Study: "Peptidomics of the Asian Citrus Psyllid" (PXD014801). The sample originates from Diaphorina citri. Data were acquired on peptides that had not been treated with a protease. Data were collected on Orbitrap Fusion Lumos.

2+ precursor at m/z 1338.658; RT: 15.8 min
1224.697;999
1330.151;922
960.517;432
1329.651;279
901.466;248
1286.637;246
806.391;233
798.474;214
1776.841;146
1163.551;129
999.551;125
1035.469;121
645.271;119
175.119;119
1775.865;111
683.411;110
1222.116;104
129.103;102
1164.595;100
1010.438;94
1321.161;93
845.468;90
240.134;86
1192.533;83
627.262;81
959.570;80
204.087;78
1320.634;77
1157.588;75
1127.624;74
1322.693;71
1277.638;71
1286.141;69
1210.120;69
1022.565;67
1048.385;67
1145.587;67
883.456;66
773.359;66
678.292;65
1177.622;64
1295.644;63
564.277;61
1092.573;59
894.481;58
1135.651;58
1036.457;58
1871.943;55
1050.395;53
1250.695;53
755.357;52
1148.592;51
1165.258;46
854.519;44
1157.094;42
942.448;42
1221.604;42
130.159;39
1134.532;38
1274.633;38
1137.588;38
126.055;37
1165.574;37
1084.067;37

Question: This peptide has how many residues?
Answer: It has 23 residues.

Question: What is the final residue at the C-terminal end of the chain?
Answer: S, serine.

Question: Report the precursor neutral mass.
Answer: Mass (neutral) 2675.301 Da, computed as (m/z − 1.00728) × 2.

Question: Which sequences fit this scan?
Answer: {"EEEKEKKPEWTKVGGDKGKEEES": "99%"}

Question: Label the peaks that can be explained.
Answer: [(627.262, "b5-H2O+"), (645.271, "b5+"), (678.292, "y6+"), (755.357, "b6-H2O+"), (773.359, "b6+"), (806.391, "y7+"), (883.456, "b7-H2O+"), (901.466, "b7+"), (1035.469, "y10+"), (1084.067, "b19-NH3++"), (1092.573, "b19++"), (1134.532, "y11+"), (1148.592, "b20-NH3++"), (1157.094, "b20++"), (1157.588, "b20++ isotope"), (1221.604, "b21++"), (1222.116, "b21++ isotope"), (1277.638, "b22-NH3++"), (1286.141, "b22++"), (1295.644, "b10-H2O+"), (1329.651, "parent-H2O++"), (1330.151, "parent-NH3++"), (1775.865, "y16+")]

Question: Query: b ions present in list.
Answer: b5, b6, b7, b19, b20, b21 and b22.

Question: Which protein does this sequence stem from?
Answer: Troponin I (LOC103522353, Q0PXW0), residues 181 to 203 (not unique: other genes encoding it, 1).

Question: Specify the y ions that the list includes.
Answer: y6, y7, y10, y11 and y16.